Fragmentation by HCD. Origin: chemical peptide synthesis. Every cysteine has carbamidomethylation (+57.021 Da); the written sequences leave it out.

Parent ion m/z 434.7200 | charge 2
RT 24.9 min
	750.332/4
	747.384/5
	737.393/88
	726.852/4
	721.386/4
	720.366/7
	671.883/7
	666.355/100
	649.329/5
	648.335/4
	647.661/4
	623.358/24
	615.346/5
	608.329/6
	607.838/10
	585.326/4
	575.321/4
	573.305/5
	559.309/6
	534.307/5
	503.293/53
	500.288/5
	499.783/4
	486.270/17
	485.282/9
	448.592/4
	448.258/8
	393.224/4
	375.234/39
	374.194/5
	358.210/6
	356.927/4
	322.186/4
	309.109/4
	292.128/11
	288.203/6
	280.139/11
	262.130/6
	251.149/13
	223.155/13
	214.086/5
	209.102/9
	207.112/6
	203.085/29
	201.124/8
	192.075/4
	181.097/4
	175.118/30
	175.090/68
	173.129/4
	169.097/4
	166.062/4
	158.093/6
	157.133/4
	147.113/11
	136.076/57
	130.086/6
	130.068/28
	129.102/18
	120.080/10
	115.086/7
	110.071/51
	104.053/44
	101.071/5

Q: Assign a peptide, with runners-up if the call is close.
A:
1. MAYQSLR	very strong, 99%

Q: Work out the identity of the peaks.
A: 101.071 immonium Q; 104.053 immonium M; 136.076 immonium Y; 158.093 y1-NH3; 173.129 internal SL-CO; 175.090 a2; 175.118 y1; 201.124 internal SL; 203.085 b2; 288.203 y2; 292.128 internal YQ; 358.210 y3-NH3; 375.234 y3; 485.282 y4-H2O; 486.270 y4-NH3; 503.293 y4; 649.329 y5-NH3; 666.355 y5; 720.366 y6-NH3; 737.393 y6

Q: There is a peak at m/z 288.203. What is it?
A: The ion observed at m/z 288.203 is y2. It represents the last 2 residues (LR), charge 1+.

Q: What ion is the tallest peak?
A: The signal at m/z 666.355 corresponds to y5, namely the last 5 residues (YQSLR), charge 1+.

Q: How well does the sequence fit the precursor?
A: The m/z should be 434.7209 in theory, so the error is -2.1 ppm.